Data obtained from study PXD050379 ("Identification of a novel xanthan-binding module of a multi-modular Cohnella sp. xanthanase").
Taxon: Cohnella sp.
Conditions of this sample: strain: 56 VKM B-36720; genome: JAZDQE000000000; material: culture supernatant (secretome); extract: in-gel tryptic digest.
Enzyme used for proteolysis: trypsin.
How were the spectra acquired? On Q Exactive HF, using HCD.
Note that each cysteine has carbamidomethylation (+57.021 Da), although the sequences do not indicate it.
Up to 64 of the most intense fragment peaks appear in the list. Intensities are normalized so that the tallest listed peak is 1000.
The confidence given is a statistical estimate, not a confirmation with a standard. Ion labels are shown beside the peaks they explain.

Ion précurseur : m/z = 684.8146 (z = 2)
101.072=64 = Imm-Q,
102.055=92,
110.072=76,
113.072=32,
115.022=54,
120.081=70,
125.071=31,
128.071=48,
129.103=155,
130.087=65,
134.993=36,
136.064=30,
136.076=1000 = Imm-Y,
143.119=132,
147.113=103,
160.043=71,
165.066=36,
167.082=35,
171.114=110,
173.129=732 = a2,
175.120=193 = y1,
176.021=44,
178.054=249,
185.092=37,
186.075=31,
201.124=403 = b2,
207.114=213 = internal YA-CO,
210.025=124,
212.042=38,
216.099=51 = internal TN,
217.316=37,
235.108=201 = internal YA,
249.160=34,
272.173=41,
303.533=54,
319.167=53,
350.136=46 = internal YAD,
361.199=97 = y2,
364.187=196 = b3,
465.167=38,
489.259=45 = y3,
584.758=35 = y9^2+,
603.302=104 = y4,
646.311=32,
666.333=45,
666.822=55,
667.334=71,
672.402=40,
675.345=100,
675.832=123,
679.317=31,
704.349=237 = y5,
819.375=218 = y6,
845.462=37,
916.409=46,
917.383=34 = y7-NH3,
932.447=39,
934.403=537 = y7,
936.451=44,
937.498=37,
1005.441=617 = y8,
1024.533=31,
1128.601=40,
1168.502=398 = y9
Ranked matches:
* SLYADDTNQWR [0.99]
Modified residues: none
Elemental formula: C59H85N17O21
Theoretical neutral mass: 1367.6106 Da
Precursor error: +3.0 ppm
Cleavages seen: 9 of 10
Protein: Glycoside hydrolase family 9 protein (KB449_19600, A0ABT6TK39)
Protein positions: 828-838
Measured neutral mass: 1367.615 Da